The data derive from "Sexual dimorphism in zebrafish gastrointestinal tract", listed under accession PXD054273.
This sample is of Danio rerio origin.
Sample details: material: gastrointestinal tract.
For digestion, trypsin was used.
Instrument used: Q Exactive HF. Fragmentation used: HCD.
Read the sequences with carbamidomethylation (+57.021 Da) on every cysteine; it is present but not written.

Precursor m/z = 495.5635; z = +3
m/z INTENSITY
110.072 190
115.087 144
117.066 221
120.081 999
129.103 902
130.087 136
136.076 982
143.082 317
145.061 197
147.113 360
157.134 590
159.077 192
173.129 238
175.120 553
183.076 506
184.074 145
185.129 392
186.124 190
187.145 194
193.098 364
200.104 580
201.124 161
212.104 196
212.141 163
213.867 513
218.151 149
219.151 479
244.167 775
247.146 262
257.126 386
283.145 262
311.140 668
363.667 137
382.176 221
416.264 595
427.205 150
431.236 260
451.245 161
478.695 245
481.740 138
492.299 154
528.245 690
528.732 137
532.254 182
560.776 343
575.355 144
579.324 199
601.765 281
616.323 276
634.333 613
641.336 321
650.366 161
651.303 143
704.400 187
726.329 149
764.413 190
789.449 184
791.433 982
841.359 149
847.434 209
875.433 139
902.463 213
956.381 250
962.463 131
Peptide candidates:
- GSGYGTSSFITHDR [0.99]
Molecular formula: C63H93N19O23; Share of listed intensity explained: 26%; Cleavages seen: 9 of 13; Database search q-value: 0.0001; Source protein: Meprin A subunit (mep1ba, B8JKC0); Location: 567-580; Species: Danio rerio; Observed mass: 1483.669 Da; Order not shown by the fragments: G1-S2, G3-Y4, S8-F9, H12-D13
Annotation:
- 110.072: imm. H
- 117.066: a2+
- 120.081: imm. F
- 136.076: imm. Y
- 145.061: b2+
- 175.120: y1+
- 184.074: b3-H2O+
- 427.205: y3+
- 481.740: y8++
- 528.245: y4+
- 532.254: y9++
- 560.776: y10++
- 641.336: y5+
- 875.433: y7+
- 962.463: y8+